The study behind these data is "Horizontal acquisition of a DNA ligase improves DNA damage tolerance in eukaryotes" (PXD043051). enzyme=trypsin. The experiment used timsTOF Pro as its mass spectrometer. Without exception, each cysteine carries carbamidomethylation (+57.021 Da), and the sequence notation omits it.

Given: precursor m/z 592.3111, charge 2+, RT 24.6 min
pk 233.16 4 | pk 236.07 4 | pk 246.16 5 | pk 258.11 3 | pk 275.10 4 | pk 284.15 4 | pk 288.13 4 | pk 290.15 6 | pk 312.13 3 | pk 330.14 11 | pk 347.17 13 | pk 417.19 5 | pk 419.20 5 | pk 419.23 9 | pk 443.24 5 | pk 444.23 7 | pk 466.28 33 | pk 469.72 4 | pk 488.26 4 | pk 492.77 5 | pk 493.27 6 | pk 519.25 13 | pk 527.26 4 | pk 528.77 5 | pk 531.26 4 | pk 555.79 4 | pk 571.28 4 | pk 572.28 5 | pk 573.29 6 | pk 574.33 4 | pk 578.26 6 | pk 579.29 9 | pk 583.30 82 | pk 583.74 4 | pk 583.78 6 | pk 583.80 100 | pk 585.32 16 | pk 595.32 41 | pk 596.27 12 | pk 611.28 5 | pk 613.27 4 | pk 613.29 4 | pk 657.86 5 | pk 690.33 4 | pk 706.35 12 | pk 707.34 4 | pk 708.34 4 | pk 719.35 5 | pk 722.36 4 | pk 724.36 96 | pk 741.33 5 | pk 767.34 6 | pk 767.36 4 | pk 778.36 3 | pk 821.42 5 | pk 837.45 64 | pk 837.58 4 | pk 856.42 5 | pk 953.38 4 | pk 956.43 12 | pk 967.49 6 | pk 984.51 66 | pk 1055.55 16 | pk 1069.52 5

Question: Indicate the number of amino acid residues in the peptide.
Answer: 9 residues long.

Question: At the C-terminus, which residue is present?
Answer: Lysine, symbol K.

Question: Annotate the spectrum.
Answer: 466.28 y3 +YRK | 595.32 y4 +E | 724.36 y5 +E | 837.45 y6 +L | 419.23 y6(2+) | 984.51 y7 +F | 1055.55 y8 +A | 347.17 b3 +QAF | 519.25 b8(2+) | 706.35 y5-18 | 707.34 y5-17 | 967.49 y7-17 | 330.14 b3-17 | 572.28 b5-17 | 583.30 p-18(2+) | 578.26 EEYR internal | 583.80 p-18(2+) isotope

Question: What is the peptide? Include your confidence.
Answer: QAFLEEYRK [very strong, 99%]

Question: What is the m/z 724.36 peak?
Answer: That's y5 at m/z 724.36, in other words the last 5 residues (EEYRK), charge 1+.

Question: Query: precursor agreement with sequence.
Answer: Since the calculated m/z is 592.3089, the error works out to +3.7 ppm.

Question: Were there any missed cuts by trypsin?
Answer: The missed-cleavage count is 1, with no cut after R8.